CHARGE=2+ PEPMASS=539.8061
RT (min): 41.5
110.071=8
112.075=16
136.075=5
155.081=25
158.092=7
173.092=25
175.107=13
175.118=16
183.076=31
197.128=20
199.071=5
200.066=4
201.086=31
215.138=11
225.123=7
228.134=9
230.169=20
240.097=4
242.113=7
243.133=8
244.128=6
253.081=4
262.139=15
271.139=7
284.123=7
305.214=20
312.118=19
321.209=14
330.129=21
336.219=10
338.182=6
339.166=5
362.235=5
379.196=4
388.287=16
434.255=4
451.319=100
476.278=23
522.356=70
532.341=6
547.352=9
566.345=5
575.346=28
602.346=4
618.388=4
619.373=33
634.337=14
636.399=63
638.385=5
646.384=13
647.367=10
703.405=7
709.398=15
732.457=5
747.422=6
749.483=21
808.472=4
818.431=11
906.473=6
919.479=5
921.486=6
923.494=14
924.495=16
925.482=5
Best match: EAELNAK[+304.2071] (confidence 98%)
Calculated monoisotopic mass: 1077.5991 Da | Explained intensity: 51% | Backbone bonds with an ion: 5 of 6 | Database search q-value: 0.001 | Species: Homo sapiens | Precursor neutral mass: 1077.598 Da
Fragment assignments: 173.092 a2 | 183.076 b2-H2O | 201.086 b2 | 215.138 int(EL-CO) | 225.123 int(EL-H2O) | 228.134 int(LN) | 243.133 int(EL) | 305.214 intact tag | 312.118 b3-H2O | 330.129 b3 | 451.319 y1 | 522.356 y2 | 618.388 y3-H2O | 619.373 y3-NH3 | 636.399 y3 | 732.457 y4-NH3 | 749.483 y4

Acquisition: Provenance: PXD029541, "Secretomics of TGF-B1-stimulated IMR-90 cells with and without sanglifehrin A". The biological material was derived from Homo sapiens. The sample: strain: IMR-90; material: lung fibroblast culture supernatant (secretome); method: TMT multiplexed, Orbitrap Fusion Lumos; extract: tryptic peptides. Proteins were proteolysed with trypsin.